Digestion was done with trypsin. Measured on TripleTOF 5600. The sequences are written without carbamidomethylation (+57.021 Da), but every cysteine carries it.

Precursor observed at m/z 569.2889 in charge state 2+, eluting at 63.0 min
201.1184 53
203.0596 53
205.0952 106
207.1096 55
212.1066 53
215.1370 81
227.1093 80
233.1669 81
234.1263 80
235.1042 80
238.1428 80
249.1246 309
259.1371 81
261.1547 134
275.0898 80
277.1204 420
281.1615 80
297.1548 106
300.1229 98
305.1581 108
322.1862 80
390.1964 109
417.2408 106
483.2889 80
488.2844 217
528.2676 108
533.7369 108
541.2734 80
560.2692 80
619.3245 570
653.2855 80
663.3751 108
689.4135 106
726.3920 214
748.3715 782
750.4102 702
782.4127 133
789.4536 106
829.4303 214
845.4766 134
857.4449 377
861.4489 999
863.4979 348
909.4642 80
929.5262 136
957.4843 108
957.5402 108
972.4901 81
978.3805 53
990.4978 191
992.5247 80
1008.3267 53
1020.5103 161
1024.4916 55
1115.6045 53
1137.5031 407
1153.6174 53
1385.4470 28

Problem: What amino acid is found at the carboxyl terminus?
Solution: Arginine, i.e. R.

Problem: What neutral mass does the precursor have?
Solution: A neutral mass of 1136.563 Da follows from (m/z − 1.00728) × 2.

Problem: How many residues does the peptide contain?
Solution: Residues: 9.

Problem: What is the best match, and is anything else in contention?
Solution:
  FELEMAELR	high

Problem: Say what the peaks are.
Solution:
- y3, 417.2408
- y4, 488.2844
- y5, 619.3245
- y6, 748.3715
- y7, 861.4489
- y8, 990.4978
- b2, 277.1204
- b3, 390.1964
- y8-18, 972.4901
- a2, 249.1246
- parent-18(2+), 560.2692

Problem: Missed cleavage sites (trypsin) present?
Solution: None.

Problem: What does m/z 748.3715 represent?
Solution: At m/z 748.3715 the ion is y6, which denotes the last 6 residues (EMAELR), charge 1+.

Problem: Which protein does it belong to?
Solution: RWD domain-containing protein 1 (RWDD1, C1BFU9), residues 158 to 166 (other genes whose proteins hold it: 1).

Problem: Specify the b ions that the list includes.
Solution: b2 and b3.